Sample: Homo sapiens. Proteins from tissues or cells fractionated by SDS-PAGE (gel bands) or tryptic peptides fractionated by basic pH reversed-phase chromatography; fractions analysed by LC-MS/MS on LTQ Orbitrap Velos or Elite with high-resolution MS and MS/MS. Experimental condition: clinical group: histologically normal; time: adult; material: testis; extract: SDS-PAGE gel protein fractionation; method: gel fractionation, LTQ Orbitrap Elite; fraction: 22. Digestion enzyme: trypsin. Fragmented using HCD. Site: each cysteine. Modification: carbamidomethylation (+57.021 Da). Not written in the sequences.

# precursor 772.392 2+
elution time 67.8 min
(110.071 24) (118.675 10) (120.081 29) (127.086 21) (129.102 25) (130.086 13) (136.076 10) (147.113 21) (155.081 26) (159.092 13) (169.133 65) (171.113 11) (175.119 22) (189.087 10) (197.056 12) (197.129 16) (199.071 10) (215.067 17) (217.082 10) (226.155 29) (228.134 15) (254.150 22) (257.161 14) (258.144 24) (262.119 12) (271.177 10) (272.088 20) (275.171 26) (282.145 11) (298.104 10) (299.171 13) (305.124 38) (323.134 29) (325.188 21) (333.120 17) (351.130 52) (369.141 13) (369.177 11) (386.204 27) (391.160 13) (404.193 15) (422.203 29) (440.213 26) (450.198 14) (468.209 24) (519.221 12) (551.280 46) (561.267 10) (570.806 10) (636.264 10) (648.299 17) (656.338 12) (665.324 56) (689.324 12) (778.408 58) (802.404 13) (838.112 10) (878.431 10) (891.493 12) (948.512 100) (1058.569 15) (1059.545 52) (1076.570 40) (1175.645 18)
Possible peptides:
  [+42.0106]-GDGPVQGIINFEQK [0.99]
Modified residues: acetylation on the N-terminus
Formula: C68H106N18O23
Share of listed intensity explained: 74%
Protein's organism: Homo sapiens
Fragment matches: imm. F 120.081; int(GP-CO) 127.086; y1-H2O 129.102; y1-NH3 130.086; y1 147.113; int(GP) 155.081; int(PV-CO) 169.133; int(GI) 171.113; b2-H2O 197.056; int(PV) 197.129; b2 215.067; int(VQ) 228.134; int(GPV) 254.150; y2-H2O 257.161; y2-NH3 258.144; int(NF) 262.119; b3 272.088; y2 275.171; int(QGI) 299.171; int(PVQ) 325.188; b4-H2O 351.130; b4 369.141; int(DGPV) 369.177; y3-H2O 386.204; int(NFE) 391.160; a5 440.213; b5-H2O 450.198; b5 468.209; int(NFEQ) 519.221; y4 551.280; b7-NH3 636.264; y5-NH3 648.299; y5 665.324; y6 778.408; y7 891.493; y8 948.512; y9-H2O 1058.569; y9-NH3 1059.545; y9 1076.570; y10 1175.645